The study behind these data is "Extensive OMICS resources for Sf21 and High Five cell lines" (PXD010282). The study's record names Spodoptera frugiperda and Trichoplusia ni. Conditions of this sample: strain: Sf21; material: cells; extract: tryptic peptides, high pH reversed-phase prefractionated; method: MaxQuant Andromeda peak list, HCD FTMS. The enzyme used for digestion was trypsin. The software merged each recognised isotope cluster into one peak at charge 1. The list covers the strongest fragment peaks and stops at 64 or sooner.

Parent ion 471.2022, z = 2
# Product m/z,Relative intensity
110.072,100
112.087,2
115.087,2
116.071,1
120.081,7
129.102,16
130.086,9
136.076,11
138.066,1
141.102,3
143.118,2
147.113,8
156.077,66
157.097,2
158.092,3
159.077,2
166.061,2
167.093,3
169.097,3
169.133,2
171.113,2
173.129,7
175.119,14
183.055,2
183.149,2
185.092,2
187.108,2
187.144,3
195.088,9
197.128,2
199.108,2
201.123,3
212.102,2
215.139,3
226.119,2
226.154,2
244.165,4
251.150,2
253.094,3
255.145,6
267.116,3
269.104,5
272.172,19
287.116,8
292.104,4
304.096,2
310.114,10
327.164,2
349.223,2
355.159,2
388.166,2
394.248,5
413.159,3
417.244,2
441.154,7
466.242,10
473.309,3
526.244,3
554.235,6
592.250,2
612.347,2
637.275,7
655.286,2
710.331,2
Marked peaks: immonium H = 110.072, y1-H2O = 138.066, y1 = 156.077, a2 = 167.093, internal LT-CO = 187.144, b2 = 195.088, internal LT-H2O = 197.128, internal LT = 215.139, y2-H2O = 269.104, y2 = 287.116, b3-H2O = 292.104, internal GDM = 304.096, b3 = 310.114, y3 = 388.166, a4 = 413.159, b4 = 441.154, a5 = 526.244, b5 = 554.235, b6-H2O = 637.275, b6 = 655.286
Proposed sequence: HGDMLTMH
Est. probability: 98%
Theoretical neutral mass: 940.3895 Da
From protein: peptidylprolyl isomerase (LOC118277063, A0A9R0DFR9)
Position in protein: 42-49
Peptide ends: one end was not made by the enzyme
Order taken from the database: H1-G2